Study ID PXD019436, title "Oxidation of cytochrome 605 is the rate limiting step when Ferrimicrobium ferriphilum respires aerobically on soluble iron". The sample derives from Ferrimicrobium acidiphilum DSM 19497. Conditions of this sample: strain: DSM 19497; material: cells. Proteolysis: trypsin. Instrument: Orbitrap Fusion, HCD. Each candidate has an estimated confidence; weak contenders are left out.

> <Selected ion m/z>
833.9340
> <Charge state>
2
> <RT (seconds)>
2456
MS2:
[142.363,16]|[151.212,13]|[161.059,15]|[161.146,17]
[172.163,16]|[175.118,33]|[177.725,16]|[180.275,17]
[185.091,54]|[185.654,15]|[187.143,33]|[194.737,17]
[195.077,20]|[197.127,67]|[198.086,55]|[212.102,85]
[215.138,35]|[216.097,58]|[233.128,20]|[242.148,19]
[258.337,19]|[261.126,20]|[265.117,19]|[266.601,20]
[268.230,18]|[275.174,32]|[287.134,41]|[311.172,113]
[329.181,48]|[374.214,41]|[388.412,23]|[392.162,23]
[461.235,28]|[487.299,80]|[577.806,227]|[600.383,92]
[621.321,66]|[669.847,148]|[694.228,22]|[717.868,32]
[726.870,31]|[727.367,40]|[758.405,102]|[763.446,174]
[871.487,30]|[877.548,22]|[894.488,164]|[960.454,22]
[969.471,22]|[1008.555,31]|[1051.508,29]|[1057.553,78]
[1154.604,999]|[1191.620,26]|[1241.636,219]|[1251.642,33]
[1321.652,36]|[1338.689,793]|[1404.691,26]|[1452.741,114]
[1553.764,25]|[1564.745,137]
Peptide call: ITNPSPYMYLLQAR, almost certain
Calculated monoisotopic mass: 1665.8549 Da | Error: -0.8 ppm | Matched intensity: 83% | Bond coverage: 12 of 13 | Protein: Anthranilate synthase component 1 (trpE, A0A0D8FUL2) | Species: Ferrimicrobium acidiphilum | Observed mass: 1665.853 Da
Matched peaks:
m/z 175.118: y1
m/z 185.091: int. PS
m/z 187.143: a2
m/z 197.127: b2-H2O
m/z 198.086: int. TN-H2O
m/z 212.102: int. NP
m/z 215.138: b2
m/z 216.097: int. TN
m/z 233.128: int. PY-CO
m/z 242.148: int. LQ
m/z 261.126: int. PY
m/z 311.172: b3-H2O
m/z 329.181: b3
m/z 374.214: y3
m/z 392.162: int. PYM
m/z 487.299: y4
m/z 577.806: y9++
m/z 600.383: y5
m/z 621.321: y10++
m/z 669.847: y11++
m/z 717.868: y12-H2O++
m/z 726.870: y12++
m/z 727.367: y12++ iso1
m/z 763.446: y6
m/z 894.488: y7
m/z 1057.553: y8
m/z 1154.604: y9
m/z 1241.636: y10
m/z 1321.652: y11-NH3
m/z 1338.689: y11
m/z 1404.691: b12-NH3
m/z 1452.741: y12
m/z 1553.764: y13